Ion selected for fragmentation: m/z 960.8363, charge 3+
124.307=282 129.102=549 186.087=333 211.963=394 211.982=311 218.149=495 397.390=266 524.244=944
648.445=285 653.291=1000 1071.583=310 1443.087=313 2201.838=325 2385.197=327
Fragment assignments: 218.149 [y2], 1071.583 [y11], 524.244 [b5], 653.291 [b6], 129.102 [y1-H2O], 186.087 [internal-AN]
Candidate: [-17.0265]-QVANQELVTTSELGDKIGNENAAALIAK
Probability correct: 0.60

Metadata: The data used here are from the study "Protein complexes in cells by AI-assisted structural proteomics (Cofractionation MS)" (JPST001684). Organism: Bacillus subtilis subsp. subtilis str. 168. Conditions of this sample: strain: 168. Proteolytic enzyme: trypsin. The peptides were measured on Q Exactive.